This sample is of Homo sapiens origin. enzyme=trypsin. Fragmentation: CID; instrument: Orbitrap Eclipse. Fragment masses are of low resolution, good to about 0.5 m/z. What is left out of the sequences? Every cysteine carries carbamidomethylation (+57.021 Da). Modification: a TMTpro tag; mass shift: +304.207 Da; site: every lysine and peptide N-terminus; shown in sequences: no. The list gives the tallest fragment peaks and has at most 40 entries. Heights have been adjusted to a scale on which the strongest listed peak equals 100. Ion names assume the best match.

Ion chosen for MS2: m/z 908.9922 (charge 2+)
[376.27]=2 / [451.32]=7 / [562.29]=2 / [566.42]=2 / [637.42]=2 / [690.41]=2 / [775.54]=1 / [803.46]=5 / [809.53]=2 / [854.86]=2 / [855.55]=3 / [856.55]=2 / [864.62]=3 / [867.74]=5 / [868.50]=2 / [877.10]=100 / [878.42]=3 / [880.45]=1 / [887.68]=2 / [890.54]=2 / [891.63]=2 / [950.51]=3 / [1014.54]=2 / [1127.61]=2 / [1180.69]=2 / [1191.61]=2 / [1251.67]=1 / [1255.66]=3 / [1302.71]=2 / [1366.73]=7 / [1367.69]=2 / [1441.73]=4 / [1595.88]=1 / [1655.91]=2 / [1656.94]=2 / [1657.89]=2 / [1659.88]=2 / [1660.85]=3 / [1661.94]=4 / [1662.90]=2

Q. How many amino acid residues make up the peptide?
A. 11 residues long.

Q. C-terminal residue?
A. Lysine, K.

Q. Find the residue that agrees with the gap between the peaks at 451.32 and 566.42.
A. A gap of 115.10 fits aspartate (D), residue mass 115.03.

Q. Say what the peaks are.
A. b1 = 376.27, y1 = 451.32, b2 = 562.29, y2 = 566.42, y3 = 637.42, b4 = 690.41, b5 = 803.46, b6 = 950.51, y6 = 1014.54, b9 = 1251.67, y9 = 1255.66, b10 = 1366.73, b10 13C = 1367.69, y10 = 1441.73

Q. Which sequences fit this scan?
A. AWGAIM[Oxidation]TEADK (0.99)